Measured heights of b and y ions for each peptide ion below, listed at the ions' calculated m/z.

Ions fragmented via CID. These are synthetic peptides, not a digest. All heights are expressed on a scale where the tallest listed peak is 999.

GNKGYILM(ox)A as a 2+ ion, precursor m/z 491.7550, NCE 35
237.090 320 y(2)
260.629 40 b(5)++
300.167 60 b(3)
350.174 480 y(3)
357.188 20 b(4)
373.713 50 b(7)++
406.223 20 y(7)++
447.231 999 b(8)++
463.258 380 y(4)
520.251 340 b(5)
626.322 40 y(5)
633.336 539 b(6)
683.343 180 y(6)
746.420 559 b(7)
811.438 60 y(7)
893.455 20 b(8)

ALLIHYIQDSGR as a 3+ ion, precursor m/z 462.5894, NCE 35
185.128 70 b(2)
298.213 20 b(3)
319.172 10 y(3)
412.755 40 b(7)++
434.199 100 y(4)
476.784 20 b(8)++
488.236 40 y(8)++
534.298 10 b(9)++
544.778 80 y(9)++
562.258 60 y(5)
601.320 999 y(10)++
657.862 20 y(11)++
824.503 10 b(7)

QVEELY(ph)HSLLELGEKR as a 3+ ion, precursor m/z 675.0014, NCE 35
216.632 20 y(3)++
228.134 20 b(2)
245.143 30 y(4)++
301.685 320 y(5)++
303.214 939 y(2)
357.177 190 b(3)
366.206 180 y(6)++
422.748 310 y(7)++
432.257 110 y(3)
479.290 80 y(8)++
486.219 20 b(4)
489.278 999 y(4)
490.200 170 b(7)++
522.806 110 y(9)++
533.716 40 b(8)++
590.258 80 b(9)++
591.336 470 y(10)++
599.304 659 b(5)
602.362 579 y(5)
646.800 390 b(10)++
711.321 60 b(11)++
712.850 969 y(11)++
731.405 480 y(6)
767.863 30 b(12)++
769.392 619 y(12)++
796.374 60 b(13)++
833.914 430 y(13)++
842.333 20 b(6)
844.489 320 y(7)
860.895 160 b(14)++
898.435 430 y(14)++
924.943 50 b(15)++
947.969 80 y(15)++
957.573 50 y(8)
979.392 50 b(7)
1044.605 50 y(9)
1179.508 30 b(9)
1292.592 10 b(10)
1421.635 10 b(11)